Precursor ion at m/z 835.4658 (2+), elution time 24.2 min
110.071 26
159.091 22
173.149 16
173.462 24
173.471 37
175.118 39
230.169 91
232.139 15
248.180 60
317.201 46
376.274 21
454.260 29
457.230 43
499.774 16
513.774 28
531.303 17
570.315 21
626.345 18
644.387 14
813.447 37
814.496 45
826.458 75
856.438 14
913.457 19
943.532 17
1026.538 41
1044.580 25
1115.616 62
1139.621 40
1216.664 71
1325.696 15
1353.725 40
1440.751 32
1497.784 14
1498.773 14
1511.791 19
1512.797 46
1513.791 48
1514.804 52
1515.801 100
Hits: {"(tmt)-SHTATEGLLWLGR": "99%"}
PTMs: a TMT 6/10/11-plex tag on the N-terminus | Formula: C72[13C]4H121N20[15N]O21 | Theoretical neutral mass: 1668.9150 Da | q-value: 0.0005 | From protein: Putative glycolipid transporter protein (CTHT_0030870, G0S465) | Precursor neutral mass: 1668.917 Da | Residues whose order the peaks leave open: none
Identified fragments: 230.169 -> cleaved tag | 826.458 -> precursor-H2O++ | 1216.664 -> y11 | 1115.616 -> y10 | 317.201 -> b1 | 814.496 -> y7 | 457.230 -> b7++ | 1026.538 -> b8 | 1353.725 -> y12 | 1139.621 -> b9 | 175.118 -> y1 | 454.260 -> b2 | 513.774 -> b8++ | 110.071 -> imm. H | 1044.580 -> y9 | 159.091 -> imm. W | 570.315 -> b9++ | 913.457 -> b7 | 626.345 -> b4 | 531.303 -> y4 | 943.532 -> y8 | 232.139 -> y2 | 1325.696 -> b10 | 856.438 -> b6 | 644.387 -> y5

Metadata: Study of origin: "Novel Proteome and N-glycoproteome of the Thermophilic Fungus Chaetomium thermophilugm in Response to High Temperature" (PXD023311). Taxon: Thermochaetoides thermophila. Sample details: strain: CGMCC 3.17990; material: mycelium; medium: CCM medium; time: 3 days growth; temperature: 30, 50 and 55 °C mixed in one TMT set; fraction: 16. Proteolytic enzyme: trypsin. MS instrument: Q Exactive Plus | fragmentation: HCD.